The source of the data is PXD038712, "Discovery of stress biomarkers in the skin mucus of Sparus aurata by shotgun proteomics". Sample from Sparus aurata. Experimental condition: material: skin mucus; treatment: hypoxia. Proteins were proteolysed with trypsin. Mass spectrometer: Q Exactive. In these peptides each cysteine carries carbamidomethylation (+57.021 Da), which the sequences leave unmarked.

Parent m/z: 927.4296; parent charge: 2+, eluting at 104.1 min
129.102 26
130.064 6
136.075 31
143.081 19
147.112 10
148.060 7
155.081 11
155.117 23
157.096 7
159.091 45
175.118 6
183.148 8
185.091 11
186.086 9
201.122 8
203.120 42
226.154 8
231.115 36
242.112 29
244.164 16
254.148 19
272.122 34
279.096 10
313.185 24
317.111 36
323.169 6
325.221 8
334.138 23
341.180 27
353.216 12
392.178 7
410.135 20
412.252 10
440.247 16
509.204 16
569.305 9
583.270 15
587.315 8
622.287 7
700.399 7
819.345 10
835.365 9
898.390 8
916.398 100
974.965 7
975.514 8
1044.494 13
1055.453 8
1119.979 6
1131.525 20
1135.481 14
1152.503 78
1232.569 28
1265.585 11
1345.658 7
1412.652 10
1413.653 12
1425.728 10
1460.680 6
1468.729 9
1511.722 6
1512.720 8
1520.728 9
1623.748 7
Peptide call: VMYDLTSKPPGTTEWE - 0.90
Mods: none | Formula: C83H124N18O28S | Bonds covered: 10 of 15 | Protein's organism: Sparus aurata
Matched peaks:
129.102 26 n/a
130.064 6 n/a
136.075 31 imm Y
143.081 19 n/a
147.112 10 n/a
148.060 7 y1
155.081 11 n/a
155.117 23 n/a
157.096 7 n/a
159.091 45 imm W
175.118 6 n/a
183.148 8 n/a
185.091 11 n/a
186.086 9 n/a
201.122 8 n/a
203.120 42 a2
226.154 8 n/a
231.115 36 b2
242.112 29 n/a
244.164 16 n/a
254.148 19 n/a
272.122 34 n/a
279.096 10 n/a
313.185 24 SKP internal
317.111 36 n/a
323.169 6 n/a
325.221 8 n/a
334.138 23 y2
341.180 27 n/a
353.216 12 n/a
392.178 7 YDL internal
410.135 20 MYD internal
412.252 10 n/a
440.247 16 n/a
509.204 16 b4
569.305 9 n/a
583.270 15 PPGTTE internal
587.315 8 n/a
622.287 7 b5
700.399 7 n/a
819.345 10 y7
835.365 9 n/a
898.390 8 y8-H2O
916.398 100 y8
974.965 7 n/a
975.514 8 n/a
1044.494 13 y9
1055.453 8 n/a
1119.979 6 n/a
1131.525 20 y10
1135.481 14 n/a
1152.503 78 n/a
1232.569 28 y11
1265.585 11 n/a
1345.658 7 y12
1412.652 10 n/a
1413.653 12 n/a
1425.728 10 n/a
1460.680 6 y13
1468.729 9 n/a
1511.722 6 n/a
1512.720 8 n/a
1520.728 9 b14
1623.748 7 y14
Probably co-isolated: SPGVVFLPGYGSNMNGQK (2+, m/z 926.46): y1 (147.112) | b2 (185.091) | b3 (242.112) | b4 (341.180) | b5 (440.247) | b6 (587.315) | b7 (700.399) | y8 (835.365) | y10 (1055.453) | y11 (1152.503) | y12 (1265.585) | y13 (1412.652) | y14 (1511.722)